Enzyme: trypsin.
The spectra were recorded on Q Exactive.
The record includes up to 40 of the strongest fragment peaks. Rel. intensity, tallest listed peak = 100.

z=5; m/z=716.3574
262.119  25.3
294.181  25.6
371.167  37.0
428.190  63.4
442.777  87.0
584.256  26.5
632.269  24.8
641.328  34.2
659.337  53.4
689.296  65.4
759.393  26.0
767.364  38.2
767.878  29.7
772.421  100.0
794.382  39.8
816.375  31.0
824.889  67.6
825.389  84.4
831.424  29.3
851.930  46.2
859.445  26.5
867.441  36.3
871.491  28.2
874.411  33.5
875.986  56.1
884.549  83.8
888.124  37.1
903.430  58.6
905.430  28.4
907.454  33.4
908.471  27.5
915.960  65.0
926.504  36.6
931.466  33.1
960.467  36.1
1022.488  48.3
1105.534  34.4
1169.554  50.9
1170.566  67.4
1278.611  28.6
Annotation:
| m/z | ion |
|---|---|
| 371.167 | y3 |
| 428.190 | y4 |
| 632.269 | y6 |
| 689.296 | y7 |
| 767.364 | y14^2+ |
| 824.889 | y15^2+ |
| 874.411 | y16^2+ |
| 659.337 | b7 |
| 772.421 | b8 |
| 871.491 | b9 |
| 759.393 | b14^2+ |
| 851.930 | b16^2+ |
| 915.960 | b18^2+ |
| 816.375 | y15-NH3^2+ |
| 1022.488 | y20-NH3^2+ |
| 641.328 | b7-H2O |
| 907.454 | b18-NH3^2+ |
| 262.119 | internal GGF |
| 825.389 | y15^2+ isotope |
ID: IKGDTGSLVAQYHFGQAGVDSLRPYVEGGFGHQS (very likely)
PTMs: none | Cleavage: one end was not made by the enzyme | Order not fixed by the main ion series: I1-S7, A10-F14, G15-Q16, A17-G18, S21-E27, G29-F30, H32-S34